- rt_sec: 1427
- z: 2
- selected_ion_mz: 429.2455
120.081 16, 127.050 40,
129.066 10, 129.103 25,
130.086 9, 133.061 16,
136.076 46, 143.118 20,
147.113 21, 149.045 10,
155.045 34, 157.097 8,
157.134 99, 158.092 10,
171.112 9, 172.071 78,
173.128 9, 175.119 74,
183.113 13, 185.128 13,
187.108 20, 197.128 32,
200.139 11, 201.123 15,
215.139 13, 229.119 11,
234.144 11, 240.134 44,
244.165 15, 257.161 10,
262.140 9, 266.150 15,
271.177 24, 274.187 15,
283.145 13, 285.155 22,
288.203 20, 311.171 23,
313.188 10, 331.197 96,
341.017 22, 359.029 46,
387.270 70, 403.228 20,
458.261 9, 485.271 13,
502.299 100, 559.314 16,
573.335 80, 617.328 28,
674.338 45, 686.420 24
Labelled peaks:
175.119: y1 +R
288.203: y2 +I
387.270: y3 +V
502.299: y4 +N(+0.98)
573.335: y5 +A
686.420: y6 +L
172.071: b2 +GN
285.155: b3 +L
158.092: y1-NH3
271.177: y2-NH3
485.271: y4-NH3
155.045: b2-NH3
257.161: a3
Sequences that fit:
#1 GNLAN(+0.98)VIR [99%]
Calculated mass: 856.4767 Da; Share of listed intensity explained: 38%; Stretches of unproven order: G1-N2

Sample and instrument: The sample comes from Mus musculus. Kidney mitochondrial membranes (20 µg) digested with trypsin in 0.5% deoxycholate for 48 h; deoxycholate removed by ethyl acetate extraction; nano C18 reverse-phase LC, 84 min gradient; Q Exactive Plus, HCD top-10 DDA, label-free. The sample: material: kidney mitochondrial membranes; genotype: Ndufs4 knockout (-/-); health: Leigh syndrome model; time: age 4-5 weeks. The protease here was trypsin. Fragment ions were generated by HCD.